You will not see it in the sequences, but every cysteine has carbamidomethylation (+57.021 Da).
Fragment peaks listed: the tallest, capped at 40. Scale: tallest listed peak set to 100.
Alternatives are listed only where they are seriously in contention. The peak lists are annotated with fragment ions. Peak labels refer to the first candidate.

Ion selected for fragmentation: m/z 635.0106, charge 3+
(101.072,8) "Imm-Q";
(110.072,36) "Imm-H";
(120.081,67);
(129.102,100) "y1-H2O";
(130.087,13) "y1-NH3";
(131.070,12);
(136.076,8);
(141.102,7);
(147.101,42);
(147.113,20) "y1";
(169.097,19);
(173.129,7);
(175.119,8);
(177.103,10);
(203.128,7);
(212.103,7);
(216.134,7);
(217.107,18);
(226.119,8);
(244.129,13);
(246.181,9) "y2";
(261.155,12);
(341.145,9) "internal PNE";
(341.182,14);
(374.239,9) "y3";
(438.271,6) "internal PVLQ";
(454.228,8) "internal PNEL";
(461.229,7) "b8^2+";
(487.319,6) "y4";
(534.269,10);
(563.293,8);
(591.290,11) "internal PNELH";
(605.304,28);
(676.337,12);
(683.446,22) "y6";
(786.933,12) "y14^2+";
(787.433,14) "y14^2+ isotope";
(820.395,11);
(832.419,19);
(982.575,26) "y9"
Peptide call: DSKPNELHPAMPVLQVK, probability 90%
Formula: C84H139N23O25S
Calculated mass: 1902.0033 Da
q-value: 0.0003
Order not fixed by the main ion series: D1-K3, P4-H8, P9-M11, P12-V13

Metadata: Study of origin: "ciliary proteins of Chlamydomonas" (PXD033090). The origin of the sample is Chlamydomonas reinhardtii. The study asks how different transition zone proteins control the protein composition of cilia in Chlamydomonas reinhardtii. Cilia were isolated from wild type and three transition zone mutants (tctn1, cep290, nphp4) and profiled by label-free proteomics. Conditions of this sample: strain: 21gr (CC-1690, mt+); genotype: wild type; material: cilia. Protein cleavage by trypsin. Which instrument and fragmentation? Q Exactive HF and HCD.